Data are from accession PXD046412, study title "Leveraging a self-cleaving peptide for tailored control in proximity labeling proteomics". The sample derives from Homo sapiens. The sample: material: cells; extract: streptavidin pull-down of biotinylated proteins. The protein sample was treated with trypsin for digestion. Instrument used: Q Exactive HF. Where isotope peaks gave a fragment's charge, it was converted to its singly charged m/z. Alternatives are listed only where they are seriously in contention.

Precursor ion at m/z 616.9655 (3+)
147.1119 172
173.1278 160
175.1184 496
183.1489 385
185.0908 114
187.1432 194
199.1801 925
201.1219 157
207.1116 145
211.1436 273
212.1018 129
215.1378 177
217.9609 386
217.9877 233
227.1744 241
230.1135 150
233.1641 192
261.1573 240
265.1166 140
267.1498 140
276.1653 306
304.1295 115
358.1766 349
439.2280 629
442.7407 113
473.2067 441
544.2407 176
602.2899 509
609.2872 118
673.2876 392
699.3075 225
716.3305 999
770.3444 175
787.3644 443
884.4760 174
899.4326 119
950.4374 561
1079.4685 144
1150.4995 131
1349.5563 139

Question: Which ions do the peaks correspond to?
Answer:
175.1184	y1
183.1489	internal-IP-28
199.1801	a2
211.1436	internal-IP
227.1744	b2
265.1166	internal-YT
276.1653	y2
358.1766	internal-PLM[Oxidation]
439.2280	y3
473.2067	internal-PLM[Oxidation]D
544.2407	internal-PLM[Oxidation]DA
602.2899	y4
673.2876	internal-PLM[Oxidation]DAE
699.3075	y5-17
716.3305	y5
770.3444	y6-17
787.3644	y6
950.4374	y7
1079.4685	y8
1150.4995	y9

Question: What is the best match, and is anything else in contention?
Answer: LIPLM[Oxidation]DAEYANYYTR
Confidence: 98%

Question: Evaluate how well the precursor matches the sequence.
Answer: Taking 616.9661 as the calculated m/z, the error equals -0.9 ppm.